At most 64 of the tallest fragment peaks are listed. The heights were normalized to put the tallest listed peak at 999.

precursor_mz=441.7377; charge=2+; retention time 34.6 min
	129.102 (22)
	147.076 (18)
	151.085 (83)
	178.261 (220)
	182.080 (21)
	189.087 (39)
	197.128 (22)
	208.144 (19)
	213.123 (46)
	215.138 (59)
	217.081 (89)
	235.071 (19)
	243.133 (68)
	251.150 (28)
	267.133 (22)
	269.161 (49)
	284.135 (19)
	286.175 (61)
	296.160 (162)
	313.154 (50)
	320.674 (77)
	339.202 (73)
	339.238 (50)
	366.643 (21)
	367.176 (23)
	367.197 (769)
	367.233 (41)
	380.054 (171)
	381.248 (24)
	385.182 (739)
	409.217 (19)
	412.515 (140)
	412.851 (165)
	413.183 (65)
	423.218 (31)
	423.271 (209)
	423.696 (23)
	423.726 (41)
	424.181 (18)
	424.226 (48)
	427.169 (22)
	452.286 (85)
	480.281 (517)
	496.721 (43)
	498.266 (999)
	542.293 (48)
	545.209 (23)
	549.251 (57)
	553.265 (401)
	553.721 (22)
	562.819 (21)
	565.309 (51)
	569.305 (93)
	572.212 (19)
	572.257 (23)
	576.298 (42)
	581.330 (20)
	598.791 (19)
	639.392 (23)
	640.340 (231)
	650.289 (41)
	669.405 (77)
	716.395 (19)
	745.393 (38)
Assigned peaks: 147.076 y2, 284.135 y3, 385.182 y4, 498.266 y5, 569.305 y6, 640.340 y7, 320.674 y7(2+), 243.133 b2, 367.176 y4-18, 296.160 b3-18, 367.197 b4-18, 480.281 b5-18, 581.330 b6-18, 215.138 a2, 286.175 a3, 409.217 int(ITHG)
Peptide: EIAAITHGA
Confidence: 0.99
Intensity explained: 57% | Bonds covered: 6 of 8 | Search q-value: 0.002

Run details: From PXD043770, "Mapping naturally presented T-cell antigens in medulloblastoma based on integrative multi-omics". Source species: Homo sapiens. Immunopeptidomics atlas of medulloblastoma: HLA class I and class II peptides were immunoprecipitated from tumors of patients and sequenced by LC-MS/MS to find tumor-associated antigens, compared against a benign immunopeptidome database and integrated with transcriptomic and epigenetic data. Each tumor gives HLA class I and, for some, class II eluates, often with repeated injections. Conditions of this sample: material: brain tumor tissue; clinical group: medulloblastoma; extract: HLA class I immunoprecipitation (W6/32). No protease was used to prepare these peptides. These are CID spectra acquired on Orbitrap Fusion Lumos.